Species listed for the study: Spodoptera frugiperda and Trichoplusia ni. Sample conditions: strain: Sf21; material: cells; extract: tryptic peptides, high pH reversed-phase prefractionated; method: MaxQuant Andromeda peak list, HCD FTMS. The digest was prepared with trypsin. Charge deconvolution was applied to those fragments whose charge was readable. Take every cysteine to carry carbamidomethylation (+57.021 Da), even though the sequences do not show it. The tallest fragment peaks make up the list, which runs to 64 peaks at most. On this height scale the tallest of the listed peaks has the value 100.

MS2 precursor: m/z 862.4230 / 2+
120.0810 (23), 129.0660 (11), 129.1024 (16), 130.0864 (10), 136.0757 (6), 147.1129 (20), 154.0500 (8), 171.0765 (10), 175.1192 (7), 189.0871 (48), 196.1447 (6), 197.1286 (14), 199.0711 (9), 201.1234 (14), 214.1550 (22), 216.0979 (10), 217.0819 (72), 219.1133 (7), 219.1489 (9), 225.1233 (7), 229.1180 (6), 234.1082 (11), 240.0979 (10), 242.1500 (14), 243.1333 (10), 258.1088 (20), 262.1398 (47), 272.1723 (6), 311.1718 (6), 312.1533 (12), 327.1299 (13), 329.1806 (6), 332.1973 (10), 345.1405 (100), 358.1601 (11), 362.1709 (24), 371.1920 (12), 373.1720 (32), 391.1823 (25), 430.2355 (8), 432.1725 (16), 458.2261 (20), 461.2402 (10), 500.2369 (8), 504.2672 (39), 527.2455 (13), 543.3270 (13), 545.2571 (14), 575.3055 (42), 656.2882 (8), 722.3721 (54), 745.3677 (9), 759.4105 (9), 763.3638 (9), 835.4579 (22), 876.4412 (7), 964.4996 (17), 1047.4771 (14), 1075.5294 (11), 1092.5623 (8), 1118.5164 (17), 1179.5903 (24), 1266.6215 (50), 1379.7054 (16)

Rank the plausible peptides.
SEQLSSQEIFALEDK [99%]

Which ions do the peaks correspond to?
147.1129 -> y1+ | 262.1398 -> y2+ | 391.1823 -> y3+ | 504.2672 -> y4+ | 575.3055 -> y5+ | 722.3721 -> y6+ | 835.4579 -> y7+ | 964.4996 -> y8+ | 1092.5623 -> y9+ | 1179.5903 -> y10+ | 1266.6215 -> y11+ | 1379.7054 -> y12+ | 217.0819 -> b2+ | 345.1405 -> b3+ | 458.2261 -> b4+ | 545.2571 -> b5+ | 129.1024 -> y1-H2O+ | 130.0864 -> y1-NH3+ | 373.1720 -> y3-H2O+ | 1075.5294 -> y9-NH3+ | 199.0711 -> b2-H2O+ | 327.1299 -> b3-H2O+ | 527.2455 -> b5-H2O+ | 189.0871 -> a2+ | 201.1234 -> int LS | 214.1550 -> int QL-CO | 216.0979 -> int SQ | 219.1133 -> int FA | 225.1233 -> int EI-H2O | 240.0979 -> int EQ-H2O | 242.1500 -> int QL | 243.1333 -> int EI | 258.1088 -> int EQ | 311.1718 -> int QLS-H2O | 329.1806 -> int QLS | 332.1973 -> int IFA | 358.1601 -> int LED | 371.1920 -> int EQL | 432.1725 -> int SSQE | 461.2402 -> int EIFA | 120.0810 -> Imm-F

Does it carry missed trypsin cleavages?
No site was missed.

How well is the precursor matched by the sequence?
Expected m/z 862.4229; deviation +0.1 ppm.